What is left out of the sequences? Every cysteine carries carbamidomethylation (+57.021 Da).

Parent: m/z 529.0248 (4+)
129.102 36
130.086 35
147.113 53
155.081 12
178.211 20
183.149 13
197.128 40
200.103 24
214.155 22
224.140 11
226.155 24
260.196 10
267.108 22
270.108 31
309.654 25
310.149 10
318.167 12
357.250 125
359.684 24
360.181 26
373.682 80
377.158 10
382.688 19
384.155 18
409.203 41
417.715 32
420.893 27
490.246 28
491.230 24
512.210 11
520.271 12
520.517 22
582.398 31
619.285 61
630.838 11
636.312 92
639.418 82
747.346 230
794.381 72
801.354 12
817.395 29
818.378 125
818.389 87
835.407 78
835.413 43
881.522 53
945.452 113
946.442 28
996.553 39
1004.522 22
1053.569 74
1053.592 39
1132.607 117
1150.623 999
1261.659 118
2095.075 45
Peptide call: QLEHQQAQPGDNQGPKPLK
Est. probability: 99%
Chemical formula: C90H145N29O30
Theoretical neutral mass: 2112.0712 Da
Error: -0.5 ppm
Share of listed intensity explained: 84%
Cleavages seen: 12 of 18
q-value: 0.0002
Organism: Trichoplusia ni
Order not fixed by the main ion series: Q1-Q5, N12-Q13, P15-K16
Identified fragments: y(1)-H2O (129.102), y(1)-NH3 (130.086), y(1) (147.113), internal-PG (155.081), internal-QA (200.103), a(2) (214.155), b(2)-H2O (224.140), internal-PK (226.155), y(2) (260.196), internal-EH (267.108), internal-PGD (270.108), b(5)-H2O++ (309.654), b(5)-NH3++ (310.149), y(3) (357.250), b(6)-H2O++ (373.682), b(6)++ (382.688), internal-PGDN (384.155), b(7)-H2O++ (409.203), b(4)-H2O (490.246), b(4)-NH3 (491.230), internal-PGDNQ (512.210), y(5) (582.398), b(5)-NH3 (619.285), y(12)-H2O++ (630.838), b(5) (636.312), y(6) (639.418), b(6)-NH3 (747.346), b(7)-H2O (817.395), b(7)-NH3 (818.378), b(7) (835.407), y(8) (881.522), b(8)-H2O (945.452), b(8)-NH3 (946.442), y(9) (996.553), y(10) (1053.569), y(11)-H2O (1132.607), y(11) (1150.623), y(12)-NH3 (1261.659)

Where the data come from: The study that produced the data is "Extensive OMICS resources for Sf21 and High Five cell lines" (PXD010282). The study covers Spodoptera frugiperda and Trichoplusia ni. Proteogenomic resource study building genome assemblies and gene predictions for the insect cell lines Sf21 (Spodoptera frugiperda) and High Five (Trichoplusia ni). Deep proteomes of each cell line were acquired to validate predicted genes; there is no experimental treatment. Sample details: strain: High Five; material: cells; extract: tryptic peptides, high pH reversed-phase prefractionated; method: MaxQuant Andromeda peak list, HCD FTMS. Proteolysis: trypsin. Fragment m/z values are singly charged equivalents where a charge could be assigned, and as recorded otherwise.